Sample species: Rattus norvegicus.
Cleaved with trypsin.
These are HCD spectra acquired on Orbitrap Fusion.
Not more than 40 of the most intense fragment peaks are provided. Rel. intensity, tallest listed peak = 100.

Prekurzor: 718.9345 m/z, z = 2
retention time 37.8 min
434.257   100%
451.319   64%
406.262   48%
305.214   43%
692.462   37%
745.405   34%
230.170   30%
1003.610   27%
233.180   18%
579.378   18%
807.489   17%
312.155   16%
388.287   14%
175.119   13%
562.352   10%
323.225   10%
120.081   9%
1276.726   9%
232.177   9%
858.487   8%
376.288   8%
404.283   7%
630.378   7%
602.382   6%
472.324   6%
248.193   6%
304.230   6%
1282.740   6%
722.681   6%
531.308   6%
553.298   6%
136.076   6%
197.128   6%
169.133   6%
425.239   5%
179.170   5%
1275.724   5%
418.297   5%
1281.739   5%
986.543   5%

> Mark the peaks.
451.319 is y1, 579.378 is y2, 692.462 is y3, 807.489 is y4, 1003.610 is y6, 434.257 is b1, 531.308 is b2, 630.378 is b3, 745.405 is b4, 858.487 is b5, 986.543 is b6, 562.352 is y2-NH3, 406.262 is a1, 602.382 is a3, 169.133 is internal PV-CO, 197.128 is internal PV, 312.155 is internal PVD, 425.239 is internal PVDL, 553.298 is internal PVDLQ, 305.214 is intact tag

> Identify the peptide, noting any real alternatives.
[+304.2071]-EPVDLQK[+304.2071] - 0.99

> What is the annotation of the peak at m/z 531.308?
m/z 531.308 = b2; the first 2 residues (EP), charge 1+.

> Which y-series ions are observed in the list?
y1, y2, y3, y4 and y6.